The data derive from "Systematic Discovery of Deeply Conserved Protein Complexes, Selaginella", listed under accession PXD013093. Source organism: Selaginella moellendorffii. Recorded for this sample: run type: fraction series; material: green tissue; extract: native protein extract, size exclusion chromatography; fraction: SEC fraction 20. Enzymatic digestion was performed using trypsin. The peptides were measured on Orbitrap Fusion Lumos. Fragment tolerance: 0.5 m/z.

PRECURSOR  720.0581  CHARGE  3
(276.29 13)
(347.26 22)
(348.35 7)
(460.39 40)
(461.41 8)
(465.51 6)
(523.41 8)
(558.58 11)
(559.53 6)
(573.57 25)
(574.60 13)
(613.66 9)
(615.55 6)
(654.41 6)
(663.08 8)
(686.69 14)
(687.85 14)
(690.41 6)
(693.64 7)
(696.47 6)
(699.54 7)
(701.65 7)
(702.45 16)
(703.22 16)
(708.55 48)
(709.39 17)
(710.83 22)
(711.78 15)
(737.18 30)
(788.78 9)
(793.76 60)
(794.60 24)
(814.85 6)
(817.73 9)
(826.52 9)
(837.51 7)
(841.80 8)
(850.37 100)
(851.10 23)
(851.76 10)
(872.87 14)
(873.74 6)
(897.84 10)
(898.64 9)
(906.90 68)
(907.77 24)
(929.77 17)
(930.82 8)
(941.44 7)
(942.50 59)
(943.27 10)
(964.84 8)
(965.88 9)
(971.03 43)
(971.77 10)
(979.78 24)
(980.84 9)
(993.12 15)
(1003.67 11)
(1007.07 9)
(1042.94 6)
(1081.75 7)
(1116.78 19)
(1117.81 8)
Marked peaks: 276.29: y2+ +TR | 347.26: y3+ +A | 460.39: y4+ +L | 573.57: y5+ +L | 686.69: y6+ +L | 929.77: y8+ +NE | 465.51: y8++ | 1042.94: y9+ +L | 979.78: y18++ | 817.73: b8+ | 1003.67: b10+ +AD | 1116.78: b11+ +I | 615.55: b12++ +L | 737.18: b14++ +NE | 793.76: b15++ +L | 850.37: b16++ +L | 906.90: b17++ +L | 942.50: b18++ +A | 897.84: b17-H2O++ | 461.41: y4+ isotope | 574.60: y5+ isotope | 930.82: y8+ isotope | 1117.81: b11+ isotope
What it could be:
- TVGLETDTADILNELLLATR	99%
Modified residues: none | Formula: C93H160N24O34 | Monoisotopic mass: 2157.1529 Da | Error: -0.2 ppm | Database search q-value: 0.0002 | Observed mass: 2157.152 Da